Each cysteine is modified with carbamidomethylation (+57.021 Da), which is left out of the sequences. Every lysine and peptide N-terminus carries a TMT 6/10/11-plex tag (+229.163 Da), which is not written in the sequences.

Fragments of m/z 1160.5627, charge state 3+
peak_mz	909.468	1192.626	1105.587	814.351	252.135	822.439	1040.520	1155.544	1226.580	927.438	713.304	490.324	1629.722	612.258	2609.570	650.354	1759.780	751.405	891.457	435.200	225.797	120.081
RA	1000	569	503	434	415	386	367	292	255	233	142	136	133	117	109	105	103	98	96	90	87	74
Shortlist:
1. LFCTASPVSPATFLESCGVADLITTCYGGR | 0.99
Modifications: only the fixed ones | Precursor error: -3.2 ppm | Explained intensity: 88% | From protein: Glycerol-3-phosphate dehydrogenase [NAD(+)] (gpd1b, Q7T1E0) | Residues: 241-270 | Organism: Danio rerio | Order not shown by the fragments: L1-F2, P7-V8, P10-E15, S16-V19, C26-R30
Fragment assignments:
imm F 120.081
y4-NH3 435.200
b2 490.324
y5 612.258
b3 650.354
y6 713.304
b4 751.405
y7 814.351
b5 822.439
b6-H2O 891.457
b6 909.468
y8 927.438
y9 1040.520
b8 1105.587
y10 1155.544
b9 1192.626
y11 1226.580
y15 1629.722

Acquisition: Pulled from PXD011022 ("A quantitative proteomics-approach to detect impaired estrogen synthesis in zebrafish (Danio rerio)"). Sample organism: Danio rerio. Conditions of this sample: material: liver; time: 21 days exposure. Digestion of the proteins employed trypsin. Instrument used: Q Exactive.